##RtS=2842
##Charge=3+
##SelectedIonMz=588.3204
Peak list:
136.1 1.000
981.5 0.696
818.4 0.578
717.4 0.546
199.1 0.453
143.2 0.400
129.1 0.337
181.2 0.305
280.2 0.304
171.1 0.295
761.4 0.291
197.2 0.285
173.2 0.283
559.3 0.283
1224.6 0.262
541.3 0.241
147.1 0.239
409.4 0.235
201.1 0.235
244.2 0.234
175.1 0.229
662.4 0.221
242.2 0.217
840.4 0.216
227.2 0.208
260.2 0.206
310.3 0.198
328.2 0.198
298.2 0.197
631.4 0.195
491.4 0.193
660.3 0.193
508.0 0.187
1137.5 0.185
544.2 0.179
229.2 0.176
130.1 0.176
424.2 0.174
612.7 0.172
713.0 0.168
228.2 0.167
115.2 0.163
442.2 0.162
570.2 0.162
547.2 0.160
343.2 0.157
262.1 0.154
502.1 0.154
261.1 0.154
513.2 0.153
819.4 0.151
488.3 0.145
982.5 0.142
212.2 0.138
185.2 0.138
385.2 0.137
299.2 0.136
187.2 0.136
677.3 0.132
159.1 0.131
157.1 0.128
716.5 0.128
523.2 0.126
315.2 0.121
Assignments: 175.1: y1 | 488.3: y3 | 559.3: y4 | 280.2: y4++ | 660.3: y5 | 717.4: y6 | 818.4: y7 | 981.5: y8 | 491.4: y8++ | 1137.5: y10 | 1224.6: y11 | 612.7: y11++ | 662.4: y12++ | 442.2: y12+++ | 713.0: y13++ | 761.4: y14++ | 143.2: b2 | 242.2: b3 | 343.2: y2-NH3 | 136.1: imm. Y | 819.4: y7 M+1 | 982.5: y8 M+1
Match: AAVPTVSGVYTGTAQK(cam)R [fair, 75%]
Neutral mass: 1761.939 Da

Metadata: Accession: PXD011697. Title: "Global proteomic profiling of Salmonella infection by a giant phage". Sample origin: Salmonella phage SPN3US. Recorded for this sample: material: cells; medium: M9CA medium with glucose. The digesting enzyme was trypsin. Analysis was carried out on Orbitrap Fusion Lumos. Low-resolution MS/MS; allow 0.5 m/z on fragment masses.